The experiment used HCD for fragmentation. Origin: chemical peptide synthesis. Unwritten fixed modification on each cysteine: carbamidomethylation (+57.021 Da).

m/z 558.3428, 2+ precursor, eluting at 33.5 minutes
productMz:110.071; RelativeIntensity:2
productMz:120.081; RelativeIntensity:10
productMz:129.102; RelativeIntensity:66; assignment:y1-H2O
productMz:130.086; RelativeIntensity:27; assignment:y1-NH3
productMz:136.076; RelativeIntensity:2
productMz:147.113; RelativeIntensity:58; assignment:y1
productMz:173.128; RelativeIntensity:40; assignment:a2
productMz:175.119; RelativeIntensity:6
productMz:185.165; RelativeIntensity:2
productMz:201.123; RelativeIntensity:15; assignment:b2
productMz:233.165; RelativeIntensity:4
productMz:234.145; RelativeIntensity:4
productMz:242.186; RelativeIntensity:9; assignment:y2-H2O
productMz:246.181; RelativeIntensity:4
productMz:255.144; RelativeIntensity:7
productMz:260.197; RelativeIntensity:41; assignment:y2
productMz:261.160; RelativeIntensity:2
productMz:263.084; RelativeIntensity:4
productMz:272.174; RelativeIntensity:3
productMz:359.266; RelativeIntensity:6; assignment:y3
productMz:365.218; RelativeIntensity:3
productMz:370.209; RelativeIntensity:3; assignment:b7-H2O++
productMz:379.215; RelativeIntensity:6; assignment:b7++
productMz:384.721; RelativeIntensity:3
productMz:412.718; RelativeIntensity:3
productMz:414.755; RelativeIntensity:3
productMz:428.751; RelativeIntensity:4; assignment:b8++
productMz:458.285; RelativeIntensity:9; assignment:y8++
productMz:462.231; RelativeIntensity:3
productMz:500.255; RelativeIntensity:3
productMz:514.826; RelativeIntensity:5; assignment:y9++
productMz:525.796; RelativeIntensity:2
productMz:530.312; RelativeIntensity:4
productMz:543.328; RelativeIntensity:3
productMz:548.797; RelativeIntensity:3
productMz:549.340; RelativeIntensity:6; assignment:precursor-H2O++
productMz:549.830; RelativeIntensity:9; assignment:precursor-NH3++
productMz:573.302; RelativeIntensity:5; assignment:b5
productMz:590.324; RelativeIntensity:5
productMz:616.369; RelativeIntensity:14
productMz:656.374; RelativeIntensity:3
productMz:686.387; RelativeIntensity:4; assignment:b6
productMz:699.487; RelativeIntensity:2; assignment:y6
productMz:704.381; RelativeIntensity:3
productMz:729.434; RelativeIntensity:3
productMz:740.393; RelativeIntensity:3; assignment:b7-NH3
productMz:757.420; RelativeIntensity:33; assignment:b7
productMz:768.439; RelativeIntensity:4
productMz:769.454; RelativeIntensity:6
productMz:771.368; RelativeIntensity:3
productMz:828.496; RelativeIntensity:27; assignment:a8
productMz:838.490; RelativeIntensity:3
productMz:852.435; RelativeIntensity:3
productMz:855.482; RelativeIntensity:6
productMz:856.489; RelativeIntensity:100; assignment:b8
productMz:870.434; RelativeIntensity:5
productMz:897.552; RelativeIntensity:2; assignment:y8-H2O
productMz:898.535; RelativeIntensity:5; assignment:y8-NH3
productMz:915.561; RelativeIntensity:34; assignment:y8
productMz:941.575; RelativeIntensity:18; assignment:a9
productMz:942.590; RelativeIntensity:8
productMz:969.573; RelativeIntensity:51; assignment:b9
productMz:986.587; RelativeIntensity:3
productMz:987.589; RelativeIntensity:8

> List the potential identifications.
SLSERLAVLK
Certainty: 99%

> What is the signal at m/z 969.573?
m/z 969.573: b9, the first 9 residues (SLSERLAVL), charge 1+.

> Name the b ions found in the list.
b2, b5, b6, b7, b8 and b9.

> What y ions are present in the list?
y1, y2, y3, y6, y8 and y9.